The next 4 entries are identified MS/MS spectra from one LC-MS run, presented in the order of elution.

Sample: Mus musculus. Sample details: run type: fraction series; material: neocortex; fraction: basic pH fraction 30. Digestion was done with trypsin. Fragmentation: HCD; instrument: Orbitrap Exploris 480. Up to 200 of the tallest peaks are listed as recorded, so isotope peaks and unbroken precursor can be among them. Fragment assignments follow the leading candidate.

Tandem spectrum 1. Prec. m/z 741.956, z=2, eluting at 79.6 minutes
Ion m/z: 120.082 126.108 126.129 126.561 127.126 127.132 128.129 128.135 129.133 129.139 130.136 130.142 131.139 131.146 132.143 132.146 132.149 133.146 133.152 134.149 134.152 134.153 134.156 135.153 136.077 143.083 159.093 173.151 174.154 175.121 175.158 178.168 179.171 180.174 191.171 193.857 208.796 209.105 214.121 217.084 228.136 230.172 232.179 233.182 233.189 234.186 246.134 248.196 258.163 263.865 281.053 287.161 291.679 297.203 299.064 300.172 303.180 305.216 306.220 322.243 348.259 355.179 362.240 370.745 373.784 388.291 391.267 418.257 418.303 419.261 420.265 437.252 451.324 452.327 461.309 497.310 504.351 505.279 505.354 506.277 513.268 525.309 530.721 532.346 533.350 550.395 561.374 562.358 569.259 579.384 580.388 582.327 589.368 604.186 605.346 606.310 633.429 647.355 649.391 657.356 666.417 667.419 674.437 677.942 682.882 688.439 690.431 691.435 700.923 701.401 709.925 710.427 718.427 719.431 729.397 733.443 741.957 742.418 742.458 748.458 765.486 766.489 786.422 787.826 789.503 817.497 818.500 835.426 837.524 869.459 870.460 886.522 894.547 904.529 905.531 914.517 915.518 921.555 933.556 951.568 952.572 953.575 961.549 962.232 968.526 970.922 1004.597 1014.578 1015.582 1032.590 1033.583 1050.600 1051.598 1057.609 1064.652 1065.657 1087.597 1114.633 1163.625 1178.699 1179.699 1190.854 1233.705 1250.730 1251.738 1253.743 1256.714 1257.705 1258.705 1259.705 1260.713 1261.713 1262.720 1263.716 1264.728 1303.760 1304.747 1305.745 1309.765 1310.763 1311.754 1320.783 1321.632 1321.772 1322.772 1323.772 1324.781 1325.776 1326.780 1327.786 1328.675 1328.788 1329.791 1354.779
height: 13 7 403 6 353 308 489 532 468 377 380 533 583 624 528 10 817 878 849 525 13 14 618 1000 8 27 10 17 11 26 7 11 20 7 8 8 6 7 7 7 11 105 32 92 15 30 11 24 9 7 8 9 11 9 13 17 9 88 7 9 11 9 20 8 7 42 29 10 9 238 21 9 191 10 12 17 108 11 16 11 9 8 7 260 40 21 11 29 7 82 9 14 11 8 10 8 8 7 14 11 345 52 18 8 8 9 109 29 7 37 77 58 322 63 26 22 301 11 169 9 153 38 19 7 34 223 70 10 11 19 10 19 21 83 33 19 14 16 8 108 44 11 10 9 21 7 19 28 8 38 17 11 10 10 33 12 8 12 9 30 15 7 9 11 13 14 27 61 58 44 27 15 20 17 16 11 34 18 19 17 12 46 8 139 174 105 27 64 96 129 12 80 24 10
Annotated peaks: 126.129 reporter | 127.126 reporter | 127.132 reporter | 128.129 reporter | 128.135 reporter | 129.133 reporter | 129.139 reporter | 130.136 reporter | 130.142 reporter | 131.139 reporter | 131.146 reporter | 132.143 reporter | 132.146 reporter | 132.149 reporter | 133.146 reporter | 133.152 reporter | 134.149 reporter | 134.152 reporter | 134.153 reporter | 134.156 reporter | 135.153 reporter | 159.093 imm W | 300.172 internal LW | 305.216 whole tag | 306.220 whole tag M+1 | 391.267 a1 | 419.261 b1 | 420.265 b1 M+1 | 451.324 y1 | 452.327 y1 M+1 | 504.351 a2 | 505.354 a2 M+1 | 532.346 b2 | 533.350 b2 M+1 | 561.374 y2-H2O | 562.358 y2-NH3 | 579.384 y2 | 580.388 y2 M+1 | 649.391 y3-NH3 | 666.417 y3 | 667.419 y3 M+1 | 690.431 a3 | 691.435 a3 M+1 | 701.401 b3-NH3 | 718.427 b3 | 719.431 b3 M+1 | 733.443 precursor-NH3(2+) | 741.957 precursor(2+) | 742.458 precursor(2+) M+1 | 748.458 y4-NH3 | 765.486 y4 | 766.489 y4 M+1 | 789.503 a4 | 817.497 b4 | 818.500 b4 M+1 | 886.522 b5-H2O | 904.529 b5 | 905.531 b5 M+1 | 933.556 y5-H2O | 951.568 y5 | 952.572 y5 M+1 | 953.575 y5 M+2 | 1004.597 a6 | 1014.578 b6-H2O | 1015.582 b6-H2O M+1 | 1032.590 b6 | 1064.652 y6 | 1065.657 y6 M+1
Assignment: [TMTpro]-NLWVSQK[TMTpro]
P(correct): 99%
Share of listed intensity explained: 83%; Taxon: Mus musculus

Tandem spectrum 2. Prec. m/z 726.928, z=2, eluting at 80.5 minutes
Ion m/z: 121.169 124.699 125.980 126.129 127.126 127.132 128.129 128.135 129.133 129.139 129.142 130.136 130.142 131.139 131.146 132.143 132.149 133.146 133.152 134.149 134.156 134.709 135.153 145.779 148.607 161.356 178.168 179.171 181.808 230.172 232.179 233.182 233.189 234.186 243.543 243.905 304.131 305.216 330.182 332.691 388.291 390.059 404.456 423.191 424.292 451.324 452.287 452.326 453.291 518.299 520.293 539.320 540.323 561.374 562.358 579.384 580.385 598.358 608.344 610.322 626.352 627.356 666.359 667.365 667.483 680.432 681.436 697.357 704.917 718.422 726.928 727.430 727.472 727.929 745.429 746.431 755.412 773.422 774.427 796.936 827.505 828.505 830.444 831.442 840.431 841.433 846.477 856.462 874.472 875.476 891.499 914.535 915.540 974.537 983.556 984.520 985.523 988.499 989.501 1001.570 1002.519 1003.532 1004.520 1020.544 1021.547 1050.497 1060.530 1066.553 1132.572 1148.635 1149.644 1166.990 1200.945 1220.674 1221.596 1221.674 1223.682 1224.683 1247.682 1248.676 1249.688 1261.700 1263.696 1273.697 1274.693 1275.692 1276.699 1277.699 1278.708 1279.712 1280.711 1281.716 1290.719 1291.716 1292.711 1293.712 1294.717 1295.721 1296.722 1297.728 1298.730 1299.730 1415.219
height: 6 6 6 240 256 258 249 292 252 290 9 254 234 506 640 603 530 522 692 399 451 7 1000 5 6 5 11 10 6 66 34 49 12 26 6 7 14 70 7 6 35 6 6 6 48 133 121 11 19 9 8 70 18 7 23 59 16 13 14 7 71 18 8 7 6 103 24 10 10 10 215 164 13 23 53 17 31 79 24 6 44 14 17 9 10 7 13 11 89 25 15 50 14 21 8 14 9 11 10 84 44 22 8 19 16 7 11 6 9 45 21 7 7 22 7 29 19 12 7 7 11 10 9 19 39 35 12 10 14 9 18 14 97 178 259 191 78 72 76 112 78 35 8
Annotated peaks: 126.129 reporter | 127.126 reporter | 127.132 reporter | 128.129 reporter | 128.135 reporter | 129.133 reporter | 129.139 reporter | 129.142 reporter | 130.136 reporter | 130.142 reporter | 131.139 reporter | 131.146 reporter | 132.143 reporter | 132.149 reporter | 133.146 reporter | 133.152 reporter | 134.149 reporter | 134.156 reporter | 135.153 reporter | 305.216 whole tag | 423.191 internal SSFT | 424.292 a1 | 451.324 y1 | 452.287 b1 | 452.326 y1 M+1 | 453.291 b1 M+1 | 539.320 b2 | 540.323 b2 M+1 | 561.374 y2-H2O | 562.358 y2-NH3 | 579.384 y2 | 580.385 y2 M+1 | 598.358 a3 | 608.344 b3-H2O | 626.352 b3 | 627.356 b3 M+1 | 680.432 y3 | 681.436 y3 M+1 | 726.928 precursor(2+) | 727.430 precursor(2+) M+1 | 727.929 precursor(2+) M+2 | 745.429 a4 | 746.431 a4 M+1 | 755.412 b4-H2O | 773.422 b4 | 774.427 b4 M+1 | 827.505 y4 | 828.505 y4 M+1 | 846.477 a5 | 856.462 b5-H2O | 874.472 b5 | 875.476 b5 M+1 | 914.535 y5 | 915.540 y5 M+1 | 983.556 y6-H2O | 984.520 b6-H2O | 985.523 b6-H2O M+1 | 1001.570 y6
Assignment: [TMTpro]-FSSFTQK[TMTpro]
P(correct): 99%
Share of listed intensity explained: 81%; Taxon: Mus musculus

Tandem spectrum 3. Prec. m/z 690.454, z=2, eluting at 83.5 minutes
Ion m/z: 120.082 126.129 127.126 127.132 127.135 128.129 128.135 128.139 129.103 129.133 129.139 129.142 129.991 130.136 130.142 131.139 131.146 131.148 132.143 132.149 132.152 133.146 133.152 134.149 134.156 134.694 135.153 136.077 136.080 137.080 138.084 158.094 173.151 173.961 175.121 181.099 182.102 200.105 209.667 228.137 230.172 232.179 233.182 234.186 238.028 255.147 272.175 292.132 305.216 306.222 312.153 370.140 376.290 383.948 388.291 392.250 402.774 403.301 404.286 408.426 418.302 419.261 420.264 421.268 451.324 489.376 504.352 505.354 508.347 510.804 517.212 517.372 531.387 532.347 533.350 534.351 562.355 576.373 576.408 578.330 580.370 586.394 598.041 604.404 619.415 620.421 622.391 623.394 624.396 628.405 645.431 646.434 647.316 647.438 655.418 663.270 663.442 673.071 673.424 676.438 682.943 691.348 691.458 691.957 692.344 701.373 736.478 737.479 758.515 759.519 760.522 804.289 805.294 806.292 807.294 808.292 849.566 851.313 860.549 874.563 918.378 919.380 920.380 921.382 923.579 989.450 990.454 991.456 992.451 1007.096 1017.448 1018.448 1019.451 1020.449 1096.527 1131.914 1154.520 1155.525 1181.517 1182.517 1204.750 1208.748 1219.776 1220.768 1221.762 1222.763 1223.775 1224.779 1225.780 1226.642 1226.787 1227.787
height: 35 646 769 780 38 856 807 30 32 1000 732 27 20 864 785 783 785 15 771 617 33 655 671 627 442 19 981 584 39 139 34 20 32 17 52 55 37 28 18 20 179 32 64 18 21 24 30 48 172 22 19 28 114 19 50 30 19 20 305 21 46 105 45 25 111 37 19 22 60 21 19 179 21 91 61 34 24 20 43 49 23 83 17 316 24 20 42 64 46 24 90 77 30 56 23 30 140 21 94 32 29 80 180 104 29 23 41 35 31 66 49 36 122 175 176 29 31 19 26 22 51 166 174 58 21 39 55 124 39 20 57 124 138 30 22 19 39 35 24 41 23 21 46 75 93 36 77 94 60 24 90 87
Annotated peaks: 126.129 reporter | 127.126 reporter | 127.132 reporter | 127.135 reporter | 128.129 reporter | 128.135 reporter | 128.139 reporter | 129.133 reporter | 129.139 reporter | 129.142 reporter | 130.136 reporter | 130.142 reporter | 131.139 reporter | 131.146 reporter | 131.148 reporter | 132.143 reporter | 132.149 reporter | 132.152 reporter | 133.146 reporter | 133.152 reporter | 134.149 reporter | 134.156 reporter | 135.153 reporter | 305.216 whole tag | 306.222 whole tag M+1 | 419.261 b1 | 420.264 b1 M+1 | 421.268 b1 M+2 | 451.324 y1 | 504.352 a2 | 508.347 y2 | 532.347 b2 | 533.350 b2 M+1 | 534.351 b2 M+2 | 622.391 y3 | 628.405 b3-NH3 | 645.431 b3 | 646.434 b3 M+1 | 647.438 b3 M+2 | 758.515 b4
Assignment: [TMTpro]-NLLLNGK[TMTpro]
P(correct): 90%
Share of listed intensity explained: 68%; Taxon: Mus musculus

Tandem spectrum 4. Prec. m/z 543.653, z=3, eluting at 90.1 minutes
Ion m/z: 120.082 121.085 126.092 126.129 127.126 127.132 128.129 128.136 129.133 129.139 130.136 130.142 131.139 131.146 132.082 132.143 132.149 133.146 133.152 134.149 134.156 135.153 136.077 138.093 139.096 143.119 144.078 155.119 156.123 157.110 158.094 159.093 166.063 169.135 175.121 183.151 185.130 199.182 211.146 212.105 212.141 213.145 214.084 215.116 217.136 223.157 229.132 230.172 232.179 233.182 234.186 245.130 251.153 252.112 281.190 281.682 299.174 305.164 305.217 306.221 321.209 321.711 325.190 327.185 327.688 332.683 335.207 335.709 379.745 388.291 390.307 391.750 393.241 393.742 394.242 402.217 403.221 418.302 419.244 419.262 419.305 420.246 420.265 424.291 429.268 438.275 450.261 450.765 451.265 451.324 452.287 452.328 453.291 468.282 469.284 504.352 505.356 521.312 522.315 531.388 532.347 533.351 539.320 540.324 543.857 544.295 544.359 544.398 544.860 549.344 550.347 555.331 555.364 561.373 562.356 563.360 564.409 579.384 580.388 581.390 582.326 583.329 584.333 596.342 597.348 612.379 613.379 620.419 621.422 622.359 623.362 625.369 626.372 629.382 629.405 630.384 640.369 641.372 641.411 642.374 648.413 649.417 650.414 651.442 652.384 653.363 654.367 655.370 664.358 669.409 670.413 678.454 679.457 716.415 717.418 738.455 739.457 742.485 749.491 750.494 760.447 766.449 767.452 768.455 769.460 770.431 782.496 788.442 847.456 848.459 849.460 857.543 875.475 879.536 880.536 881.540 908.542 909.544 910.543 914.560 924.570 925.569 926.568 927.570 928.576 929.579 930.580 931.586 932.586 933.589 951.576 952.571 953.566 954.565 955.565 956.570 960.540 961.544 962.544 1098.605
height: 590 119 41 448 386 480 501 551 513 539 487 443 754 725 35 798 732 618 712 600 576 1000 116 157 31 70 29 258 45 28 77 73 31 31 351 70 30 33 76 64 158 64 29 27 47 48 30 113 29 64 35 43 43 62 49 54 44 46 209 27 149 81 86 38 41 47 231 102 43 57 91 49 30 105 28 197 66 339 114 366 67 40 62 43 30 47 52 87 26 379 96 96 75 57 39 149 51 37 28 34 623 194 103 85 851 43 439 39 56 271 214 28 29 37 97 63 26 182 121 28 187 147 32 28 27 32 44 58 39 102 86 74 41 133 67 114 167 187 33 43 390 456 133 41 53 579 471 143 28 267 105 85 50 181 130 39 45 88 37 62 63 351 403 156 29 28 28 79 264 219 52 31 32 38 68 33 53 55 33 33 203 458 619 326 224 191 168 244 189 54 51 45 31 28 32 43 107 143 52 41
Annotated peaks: 120.082 imm F | 121.085 imm F M+1 | 126.129 reporter | 127.126 reporter | 127.132 reporter | 128.129 reporter | 128.136 reporter | 129.133 reporter | 129.139 reporter | 130.136 reporter | 130.142 reporter | 131.139 reporter | 131.146 reporter | 132.143 reporter | 132.149 reporter | 133.146 reporter | 133.152 reporter | 134.149 reporter | 134.156 reporter | 135.153 reporter | 157.110 y1-H2O | 158.094 y1-NH3 | 175.121 y1 | 305.164 y2-NH3 | 305.217 whole tag | 306.221 whole tag M+1 | 335.207 b3(2+) | 335.709 b3(2+) M+1 | 391.750 b4(2+) | 402.217 y3-NH3 | 403.221 y3-NH3 M+1 | 419.244 y3 | 419.262 b1 | 420.246 y3 M+1 | 420.265 b1 M+1 | 504.352 a2 | 505.356 a2 M+1 | 532.347 b2 | 533.351 b2 M+1 | 629.382 y5 | 641.411 a3 | 652.384 b3-NH3 | 669.409 b3 | 670.413 b3 M+1 | 716.415 y6 | 717.418 y6 M+1 | 782.496 b4 | 847.456 y7 | 848.459 y7 M+1 | 849.460 y7 M+2 | 960.540 y8
Assignment: [TMTpro]-NIHLMSPLPFR
P(correct): 99%
Share of listed intensity explained: 50%; Taxon: Mus musculus